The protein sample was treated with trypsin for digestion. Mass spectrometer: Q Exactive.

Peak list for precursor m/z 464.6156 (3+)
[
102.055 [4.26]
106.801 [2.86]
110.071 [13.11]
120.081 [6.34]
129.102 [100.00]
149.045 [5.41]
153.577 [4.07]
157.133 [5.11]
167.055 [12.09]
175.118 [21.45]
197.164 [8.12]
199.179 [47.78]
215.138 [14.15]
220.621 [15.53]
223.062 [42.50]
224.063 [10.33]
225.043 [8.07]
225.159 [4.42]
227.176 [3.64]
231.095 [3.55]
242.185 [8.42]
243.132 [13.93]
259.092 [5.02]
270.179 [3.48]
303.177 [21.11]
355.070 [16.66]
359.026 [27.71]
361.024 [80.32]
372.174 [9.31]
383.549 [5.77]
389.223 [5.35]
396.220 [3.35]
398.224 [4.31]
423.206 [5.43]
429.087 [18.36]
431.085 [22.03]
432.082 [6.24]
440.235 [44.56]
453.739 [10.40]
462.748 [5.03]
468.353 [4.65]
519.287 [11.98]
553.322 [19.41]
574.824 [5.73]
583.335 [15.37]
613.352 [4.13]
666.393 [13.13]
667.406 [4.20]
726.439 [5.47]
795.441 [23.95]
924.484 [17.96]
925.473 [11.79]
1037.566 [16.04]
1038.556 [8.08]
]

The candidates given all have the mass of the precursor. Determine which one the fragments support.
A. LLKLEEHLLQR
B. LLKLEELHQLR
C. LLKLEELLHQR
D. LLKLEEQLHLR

Candidate C: LLKLEELLHQR. Matched b and y ions: 13 for A, 13 for B, 16 for C and 12 for D.

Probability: 0.99
Matched peaks:
m/z 175.118: y1
m/z 303.177: y2
m/z 440.235: y3
m/z 220.621: y3²⁺
m/z 553.322: y4
m/z 666.393: y5
m/z 795.441: y6
m/z 398.224: y6²⁺
m/z 924.484: y7
m/z 462.748: y7²⁺
m/z 1037.566: y8
m/z 519.287: y8²⁺
m/z 583.335: y9²⁺
m/z 227.176: b2
m/z 468.353: b4
m/z 726.439: b6
m/z 423.206: y3-NH3
m/z 389.223: y6-H2O²⁺
m/z 453.739: y7-H2O²⁺
m/z 574.824: y9-NH3²⁺
m/z 199.179: a2
m/z 215.138: LE-CO internal
m/z 231.095: EE-CO internal
m/z 242.185: LK internal
m/z 243.132: LE internal
m/z 259.092: EE internal
m/z 372.174: LEE internal
m/z 102.055: Imm-E
m/z 110.071: Imm-H